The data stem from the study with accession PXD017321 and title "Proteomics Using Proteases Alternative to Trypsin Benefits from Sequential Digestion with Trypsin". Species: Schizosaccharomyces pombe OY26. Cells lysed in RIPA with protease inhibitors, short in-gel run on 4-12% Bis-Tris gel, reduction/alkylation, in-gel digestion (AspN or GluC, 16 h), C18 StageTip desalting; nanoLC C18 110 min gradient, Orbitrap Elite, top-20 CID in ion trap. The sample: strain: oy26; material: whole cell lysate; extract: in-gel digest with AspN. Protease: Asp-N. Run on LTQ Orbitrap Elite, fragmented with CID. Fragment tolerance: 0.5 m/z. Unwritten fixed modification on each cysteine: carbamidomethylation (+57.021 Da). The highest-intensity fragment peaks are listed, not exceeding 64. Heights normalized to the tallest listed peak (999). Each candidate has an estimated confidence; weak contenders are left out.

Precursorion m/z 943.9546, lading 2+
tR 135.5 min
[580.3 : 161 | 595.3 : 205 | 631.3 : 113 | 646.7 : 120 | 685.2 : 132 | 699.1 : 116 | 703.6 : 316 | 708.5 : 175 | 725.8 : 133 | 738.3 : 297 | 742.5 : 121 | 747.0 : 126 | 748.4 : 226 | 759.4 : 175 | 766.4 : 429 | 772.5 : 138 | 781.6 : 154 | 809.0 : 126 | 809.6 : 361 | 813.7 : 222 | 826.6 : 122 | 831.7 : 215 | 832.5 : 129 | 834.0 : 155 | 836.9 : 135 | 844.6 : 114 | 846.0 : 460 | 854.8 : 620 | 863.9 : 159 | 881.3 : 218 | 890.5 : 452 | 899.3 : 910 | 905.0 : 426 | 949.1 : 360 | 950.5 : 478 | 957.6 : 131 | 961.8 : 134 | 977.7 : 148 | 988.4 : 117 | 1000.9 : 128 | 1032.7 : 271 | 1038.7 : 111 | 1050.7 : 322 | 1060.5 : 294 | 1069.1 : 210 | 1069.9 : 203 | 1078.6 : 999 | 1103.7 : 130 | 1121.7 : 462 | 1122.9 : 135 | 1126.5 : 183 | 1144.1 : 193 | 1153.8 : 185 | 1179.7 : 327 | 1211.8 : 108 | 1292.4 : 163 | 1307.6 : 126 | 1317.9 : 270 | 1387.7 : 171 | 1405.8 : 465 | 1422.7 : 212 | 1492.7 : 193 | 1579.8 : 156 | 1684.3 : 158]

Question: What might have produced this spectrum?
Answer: DYGEDSVALQTLLSSFAA, near certain

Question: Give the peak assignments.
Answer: [(580.3, "b5"), (595.3, "y6"), (708.5, "y7"), (738.3, "a7"), (748.4, "b7-H2O"), (766.4, "b7"), (809.6, "y8"), (950.5, "b9"), (1032.7, "y10-H2O"), (1050.7, "y10"), (1060.5, "b10-H2O"), (1078.6, "b10"), (1103.7, "y11-H2O"), (1121.7, "y11"), (1179.7, "b11"), (1307.6, "y13"), (1387.7, "b13-H2O"), (1405.8, "b13"), (1422.7, "y14"), (1492.7, "b14"), (1579.8, "b15")]

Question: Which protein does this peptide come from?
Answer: Small ribosomal subunit protein eS12B (rps1202, O74322), residues 131 to 148.

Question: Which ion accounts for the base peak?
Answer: Peak at m/z 1078.6, assigned b10: the first 10 residues (DYGEDSVALQ), charge 1+.

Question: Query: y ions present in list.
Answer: y6, y7, y8, y10, y11, y13 and y14.

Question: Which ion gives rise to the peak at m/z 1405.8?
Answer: The identity of the m/z 1405.8 peak is b13: the first 13 residues (DYGEDSVALQTLL), charge 1+.